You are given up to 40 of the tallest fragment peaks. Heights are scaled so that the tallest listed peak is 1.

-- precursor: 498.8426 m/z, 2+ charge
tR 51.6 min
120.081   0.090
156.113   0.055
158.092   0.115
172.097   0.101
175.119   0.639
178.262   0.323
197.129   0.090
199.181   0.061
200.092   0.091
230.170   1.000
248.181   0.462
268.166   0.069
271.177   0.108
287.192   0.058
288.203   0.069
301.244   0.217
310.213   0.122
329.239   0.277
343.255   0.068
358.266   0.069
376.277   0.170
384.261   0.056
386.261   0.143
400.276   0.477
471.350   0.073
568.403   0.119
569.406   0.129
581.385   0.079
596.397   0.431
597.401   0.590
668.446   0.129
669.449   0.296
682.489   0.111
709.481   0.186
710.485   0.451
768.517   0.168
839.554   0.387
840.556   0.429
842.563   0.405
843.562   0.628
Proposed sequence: (tmt)-VAPVLIR
ID confidence: 0.95
Also possible: -
Mods: a TMT 6/10/11-plex tag on the N-terminus
Chemical formula: C44[13C]4H86N11[15N]O10
Calculated monoisotopic mass: 995.6694 Da
Backbone bonds with an ion: 5 of 6
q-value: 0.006
Precursor neutral mass: 995.671 Da
Marked peaks: 158.092 (y1-NH3), 175.119 (y1), 230.170 (tag ion), 268.166 (internal APV), 271.177 (y2-NH3), 288.203 (y2), 301.244 (a1), 310.213 (internal PVL), 329.239 (b1), 384.261 (y3-NH3), 400.276 (b2), 568.403 (a4), 596.397 (b4), 668.446 (y6), 709.481 (b5)

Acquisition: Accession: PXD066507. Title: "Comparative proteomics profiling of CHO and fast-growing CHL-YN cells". The sample originates from Cricetulus griseus. Recorded for this sample: tmt channels: CHO-K1-IgG cells, CHL-YN-IgG cells, lung tissue (triplicates); fraction: 24. The proteins underwent trypsin digestion. Which instrument and fragmentation? Orbitrap Fusion Lumos and HCD.